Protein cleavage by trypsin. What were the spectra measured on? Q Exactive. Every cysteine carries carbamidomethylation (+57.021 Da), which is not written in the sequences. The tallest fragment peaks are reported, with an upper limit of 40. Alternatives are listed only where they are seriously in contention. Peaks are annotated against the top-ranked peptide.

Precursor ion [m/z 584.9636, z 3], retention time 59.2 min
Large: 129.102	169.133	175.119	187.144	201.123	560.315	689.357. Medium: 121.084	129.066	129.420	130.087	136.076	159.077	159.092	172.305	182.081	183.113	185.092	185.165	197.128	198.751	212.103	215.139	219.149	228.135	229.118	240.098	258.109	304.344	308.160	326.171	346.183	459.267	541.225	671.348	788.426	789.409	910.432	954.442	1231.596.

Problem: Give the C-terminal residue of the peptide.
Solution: That is arginine (R).

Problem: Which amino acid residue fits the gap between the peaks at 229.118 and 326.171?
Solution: Observed 97.053, residue mass 97.053, matched to proline (P).

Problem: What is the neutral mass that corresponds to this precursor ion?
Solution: It comes to 1751.869 Da, via (m/z − 1.00728) × 3.

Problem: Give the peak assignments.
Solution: 201.123 [a2+] | 689.357 [y6+] | 175.119 [y1+] | 560.315 [y5+] | 229.118 [b2+] | 346.183 [y3+] | 788.426 [y7+] | 459.267 [y4+] | 541.225 [PEDQA internal] | 308.160 [b3-H2O+] | 1231.596 [y11+] | 326.171 [b3+] | 671.348 [y6-H2O+]

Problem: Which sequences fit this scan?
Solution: EVPVPEDQAVETINGR
ID confidence: 99%
Alternatives: none found

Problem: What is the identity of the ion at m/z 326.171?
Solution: You are looking at b3+ at m/z 326.171, which corresponds to the first 3 residues (EVP), charge 1+.

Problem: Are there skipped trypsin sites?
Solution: Missed cleavages: none.

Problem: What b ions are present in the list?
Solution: b2 and b3.

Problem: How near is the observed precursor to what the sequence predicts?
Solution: m/z (calc) = 584.9636; error = 0.0 ppm.